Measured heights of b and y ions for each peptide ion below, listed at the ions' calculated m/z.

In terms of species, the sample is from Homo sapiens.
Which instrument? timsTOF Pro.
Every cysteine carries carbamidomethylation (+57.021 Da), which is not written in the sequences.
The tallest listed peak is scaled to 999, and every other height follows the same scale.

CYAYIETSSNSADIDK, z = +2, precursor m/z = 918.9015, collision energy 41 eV
324.10,999 (b2)
375.22,386 (y3)
395.14,375 (b3)
558.20,342 (b4)
671.29,348 (b5)
762.36,353 (y7)
800.33,700 (b6)
849.39,54 (y8)
936.43,624 (y9)
1037.47,407 (y10)
1166.52,543 (y11)
1279.60,233 (y12)

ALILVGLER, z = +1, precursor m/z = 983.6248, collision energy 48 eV
298.21,850 (b3)
304.16,946 (y2)
411.30,789 (b4)
474.27,219 (y4)
510.36,999 (b5)
567.39,815 (b6)
680.47,430 (b7)

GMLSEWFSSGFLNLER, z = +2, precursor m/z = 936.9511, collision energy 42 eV
518.23,666 (b5)
531.29,999 (y4)
704.31,936 (b6)
851.38,378 (b7)
935.49,666 (y8)
1022.53,189 (y9)
1169.59,693 (y10)
1355.67,351 (y11)
1484.72,171 (y12)

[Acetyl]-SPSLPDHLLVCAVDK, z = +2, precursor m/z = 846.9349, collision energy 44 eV
227.10,475 (b2)
262.14,660 (y2)
776.36,426 (b7)
804.43,999 (y7)
917.51,251 (y8)